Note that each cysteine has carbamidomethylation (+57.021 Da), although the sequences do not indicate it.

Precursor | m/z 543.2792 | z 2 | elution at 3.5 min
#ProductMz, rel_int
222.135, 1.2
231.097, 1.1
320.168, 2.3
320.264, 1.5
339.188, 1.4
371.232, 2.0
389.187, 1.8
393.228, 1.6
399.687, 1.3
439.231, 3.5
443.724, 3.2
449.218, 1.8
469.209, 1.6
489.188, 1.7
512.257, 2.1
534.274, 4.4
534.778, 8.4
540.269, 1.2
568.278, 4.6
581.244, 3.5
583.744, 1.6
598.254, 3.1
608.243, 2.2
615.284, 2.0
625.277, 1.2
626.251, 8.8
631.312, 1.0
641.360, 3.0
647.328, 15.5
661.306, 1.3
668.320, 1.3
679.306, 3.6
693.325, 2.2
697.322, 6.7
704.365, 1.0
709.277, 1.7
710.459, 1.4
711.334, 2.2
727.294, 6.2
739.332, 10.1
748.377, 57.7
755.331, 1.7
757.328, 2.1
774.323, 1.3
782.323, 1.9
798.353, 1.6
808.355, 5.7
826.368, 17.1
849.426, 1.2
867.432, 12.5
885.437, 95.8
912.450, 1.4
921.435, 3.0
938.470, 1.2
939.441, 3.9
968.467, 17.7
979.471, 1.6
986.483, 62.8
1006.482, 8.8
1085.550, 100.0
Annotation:
m/z 371.23: y3-H2O
m/z 469.21: internal TFGY
m/z 534.27: p-H2O^2
m/z 568.28: b5
m/z 679.31: b6-H2O
m/z 697.32: b6
m/z 808.36: b7-H2O
m/z 826.37: b7
m/z 867.43: y7-H2O
m/z 885.44: y7
m/z 921.44: b8-H2O
m/z 939.44: b8
m/z 968.47: y8-H2O
m/z 986.48: y8
m/z 1085.55: p
Proposed peptide: VTFGYEELK
ID confidence: 0.99
Modified residues: none | Theoretical neutral mass: 1084.5441 Da | Precursor mass error: -0.2 ppm | Stretches of unproven order: F3-Y5

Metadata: Protein digestion was performed with trypsin. Measured on timsTOF Pro.